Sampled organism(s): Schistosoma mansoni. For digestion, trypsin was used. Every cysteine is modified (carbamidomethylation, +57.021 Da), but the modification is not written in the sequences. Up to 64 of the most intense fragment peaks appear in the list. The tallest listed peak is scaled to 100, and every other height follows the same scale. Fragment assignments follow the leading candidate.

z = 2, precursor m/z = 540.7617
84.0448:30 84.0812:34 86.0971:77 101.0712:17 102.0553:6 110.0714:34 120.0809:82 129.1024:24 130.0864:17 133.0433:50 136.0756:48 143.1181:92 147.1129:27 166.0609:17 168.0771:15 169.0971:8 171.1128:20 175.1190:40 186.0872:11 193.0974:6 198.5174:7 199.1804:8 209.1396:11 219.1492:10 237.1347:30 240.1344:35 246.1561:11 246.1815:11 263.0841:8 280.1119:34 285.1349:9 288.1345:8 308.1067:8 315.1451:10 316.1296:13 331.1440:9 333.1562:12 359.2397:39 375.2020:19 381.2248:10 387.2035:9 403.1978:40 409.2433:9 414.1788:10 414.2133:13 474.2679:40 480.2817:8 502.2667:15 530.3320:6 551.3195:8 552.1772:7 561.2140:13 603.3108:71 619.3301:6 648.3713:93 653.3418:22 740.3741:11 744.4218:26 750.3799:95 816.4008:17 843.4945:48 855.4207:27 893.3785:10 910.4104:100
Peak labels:
mz,ion
175.1190,y(1) +R
246.1561,y(2) +A
359.2397,y(3) +I
474.2679,y(4) +D
603.3108,y(5) +E
750.3799,y(6) +F
910.4104,y(7) +C
171.1128,b(2) +AV
331.1440,b(3) +C
893.3785,y(7)-NH3
143.1181,a(2)
280.1119,internal CF-CO
308.1067,internal CF
552.1772,internal CFED
84.0448,imm. E-H2O
86.0971,imm. L/I
102.0553,imm. E
120.0809,imm. F
133.0433,imm. C(cam)
Proposed sequence: AVCFEDIAR
How sure: almost certain
Modified residues: only the fixed ones; Mass error: +1.7 ppm; Cleavages seen: 7 of 8; Protein: Alpha-MPP (A0A3Q0KJC3); Location: 429-437; Measured neutral mass: 1079.509 Da
Another precursor seems to contribute: QGFVPAAYVK, 2+, precursor 540.30. Ions: y(1) 147.1129, b(2) 186.0872, y(2) 246.1815, b(3) 333.1562, y(3) 409.2433, y(4) 480.2817, y(5) 551.3195, y(6) 648.3713